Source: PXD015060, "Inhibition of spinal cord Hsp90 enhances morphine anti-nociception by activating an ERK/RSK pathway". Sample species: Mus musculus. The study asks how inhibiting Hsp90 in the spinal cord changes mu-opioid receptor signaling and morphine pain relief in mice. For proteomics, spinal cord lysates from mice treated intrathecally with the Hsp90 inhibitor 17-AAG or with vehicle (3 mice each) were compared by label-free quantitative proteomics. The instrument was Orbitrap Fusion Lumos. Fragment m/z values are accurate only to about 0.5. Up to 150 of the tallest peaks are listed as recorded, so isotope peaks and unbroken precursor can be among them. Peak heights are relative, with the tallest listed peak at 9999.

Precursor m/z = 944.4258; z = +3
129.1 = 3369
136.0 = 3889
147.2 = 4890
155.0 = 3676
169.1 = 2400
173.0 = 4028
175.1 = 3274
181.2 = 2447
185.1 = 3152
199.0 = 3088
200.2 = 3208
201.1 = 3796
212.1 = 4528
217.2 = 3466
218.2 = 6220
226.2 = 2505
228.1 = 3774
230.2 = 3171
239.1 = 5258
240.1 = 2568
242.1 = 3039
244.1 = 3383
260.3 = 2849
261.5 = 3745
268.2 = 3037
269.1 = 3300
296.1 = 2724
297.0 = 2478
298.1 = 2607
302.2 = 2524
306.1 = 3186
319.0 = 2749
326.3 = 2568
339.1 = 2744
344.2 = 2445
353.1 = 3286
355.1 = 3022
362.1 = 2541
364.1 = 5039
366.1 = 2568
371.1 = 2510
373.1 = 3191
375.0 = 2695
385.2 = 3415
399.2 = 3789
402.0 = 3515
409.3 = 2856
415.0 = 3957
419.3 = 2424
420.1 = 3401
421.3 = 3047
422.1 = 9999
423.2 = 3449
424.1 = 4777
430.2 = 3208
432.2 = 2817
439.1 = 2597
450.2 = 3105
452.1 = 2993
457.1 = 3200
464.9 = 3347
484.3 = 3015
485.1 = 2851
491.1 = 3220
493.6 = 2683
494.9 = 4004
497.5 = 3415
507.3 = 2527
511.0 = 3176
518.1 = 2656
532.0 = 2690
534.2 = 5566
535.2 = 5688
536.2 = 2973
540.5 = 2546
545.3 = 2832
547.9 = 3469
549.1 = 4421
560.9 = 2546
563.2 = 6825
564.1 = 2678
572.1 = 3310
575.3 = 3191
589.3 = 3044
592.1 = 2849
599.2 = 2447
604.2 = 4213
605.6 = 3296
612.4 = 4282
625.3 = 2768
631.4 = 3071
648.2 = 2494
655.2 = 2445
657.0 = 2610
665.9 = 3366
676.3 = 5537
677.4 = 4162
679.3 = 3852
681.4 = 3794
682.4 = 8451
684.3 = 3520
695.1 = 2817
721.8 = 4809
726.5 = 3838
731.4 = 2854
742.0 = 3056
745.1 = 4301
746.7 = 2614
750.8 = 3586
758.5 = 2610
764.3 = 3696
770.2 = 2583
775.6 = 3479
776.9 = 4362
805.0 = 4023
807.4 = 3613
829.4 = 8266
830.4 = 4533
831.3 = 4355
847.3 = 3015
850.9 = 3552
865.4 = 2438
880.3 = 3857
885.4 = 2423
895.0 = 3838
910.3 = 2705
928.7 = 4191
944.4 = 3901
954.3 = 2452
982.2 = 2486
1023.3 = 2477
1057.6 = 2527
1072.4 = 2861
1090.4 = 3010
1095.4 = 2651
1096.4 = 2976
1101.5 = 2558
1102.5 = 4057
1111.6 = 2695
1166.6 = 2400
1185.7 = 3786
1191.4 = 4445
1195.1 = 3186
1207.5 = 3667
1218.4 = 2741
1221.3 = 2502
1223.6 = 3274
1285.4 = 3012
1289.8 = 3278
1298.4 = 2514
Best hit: unidentified
Observed mass: 2830.256 Da